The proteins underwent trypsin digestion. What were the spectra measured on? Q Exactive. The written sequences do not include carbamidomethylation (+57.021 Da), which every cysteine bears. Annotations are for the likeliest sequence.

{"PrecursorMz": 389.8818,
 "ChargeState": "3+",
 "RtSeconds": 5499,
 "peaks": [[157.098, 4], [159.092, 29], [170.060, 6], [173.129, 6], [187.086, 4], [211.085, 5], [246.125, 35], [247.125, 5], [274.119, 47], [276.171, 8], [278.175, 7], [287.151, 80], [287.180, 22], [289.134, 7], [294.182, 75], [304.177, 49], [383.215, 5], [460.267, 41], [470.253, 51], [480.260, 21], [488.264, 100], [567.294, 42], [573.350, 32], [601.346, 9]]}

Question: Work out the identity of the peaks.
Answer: 488.26 = b4, 287.15 = b2-NH3, 294.18 = y2, 470.25 = b4-H2O, 304.18 = b2, 274.12 = internal SW, 567.29 = y4, 460.27 = a4, 246.13 = internal SW-CO, 573.35 = a5, 159.09 = Imm-W, 480.26 = y3, 601.35 = b5, 276.17 = y2-H2O, 383.22 = b3-H2O

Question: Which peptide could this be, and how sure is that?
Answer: FRPSLSWFK (99%)